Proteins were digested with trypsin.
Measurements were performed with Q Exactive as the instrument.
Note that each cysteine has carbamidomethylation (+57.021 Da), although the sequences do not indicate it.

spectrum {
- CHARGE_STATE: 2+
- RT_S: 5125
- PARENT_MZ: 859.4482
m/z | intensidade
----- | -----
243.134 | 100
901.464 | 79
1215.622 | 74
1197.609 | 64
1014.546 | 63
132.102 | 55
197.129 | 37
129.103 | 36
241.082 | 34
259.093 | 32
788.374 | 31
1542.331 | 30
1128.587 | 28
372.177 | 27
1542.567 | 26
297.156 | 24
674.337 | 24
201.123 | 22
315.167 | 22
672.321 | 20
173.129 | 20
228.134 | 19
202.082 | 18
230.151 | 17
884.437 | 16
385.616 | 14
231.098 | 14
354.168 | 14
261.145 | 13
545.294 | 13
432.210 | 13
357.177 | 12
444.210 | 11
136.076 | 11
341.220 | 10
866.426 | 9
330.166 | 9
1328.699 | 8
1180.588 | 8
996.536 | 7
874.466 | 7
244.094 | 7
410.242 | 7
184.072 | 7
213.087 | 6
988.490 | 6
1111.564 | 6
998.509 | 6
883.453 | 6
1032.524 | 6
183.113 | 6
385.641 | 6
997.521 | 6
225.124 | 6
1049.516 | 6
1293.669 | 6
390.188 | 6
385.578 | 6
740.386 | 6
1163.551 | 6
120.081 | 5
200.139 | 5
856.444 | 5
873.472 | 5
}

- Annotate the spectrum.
  - 243.134: y2-H2O
- 901.464: b8
- 1215.622: b11
- 1197.609: b11-H2O
- 1014.546: b9
- 132.102: y1
- 241.082: internal EE-H2O
- 259.093: internal EE
- 788.374: b7
- 1128.587: b10
- 372.177: y3-H2O
- 297.156: internal LNS-H2O
- 674.337: b6
- 201.123: internal SI
- 315.167: internal LNS
- 173.129: internal SI-CO
- 228.134: internal NL
- 202.082: internal NS
- 230.151: b2
- 884.437: b8-NH3
- 231.098: internal EE-CO
- 261.145: y2
- 545.294: b5
- 432.210: b4
- 357.177: internal LEN
- 444.210: internal NSIE
- 341.220: internal NLL
- 330.166: internal SIE
- 1328.699: b12
- 996.536: b9-H2O
- 244.094: internal EN
- 184.072: internal NS-H2O
- 1111.564: b10-NH3
- 883.453: b8-H2O
- 183.113: internal SI-H2O
- 997.521: b9-NH3
- 390.188: y3
- 200.139: internal NL-CO
- 873.472: a8

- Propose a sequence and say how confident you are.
  TKSDLENLLNSIEEL
Assignment confidence: 99%

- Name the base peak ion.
  The ion y2-H2O accounts for m/z 243.134: the last 2 residues (EL), charge 1+ after loss of water.

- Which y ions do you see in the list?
  y1, y2 and y3.

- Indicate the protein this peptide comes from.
  Ascorbate-specific PTS system EIIA component (ulaC, A0A0B7GT00, Treponema phagedenis), residues 138 to 152.

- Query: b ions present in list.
  b2, b4, b5, b6, b7, b8, b9, b10, b11 and b12.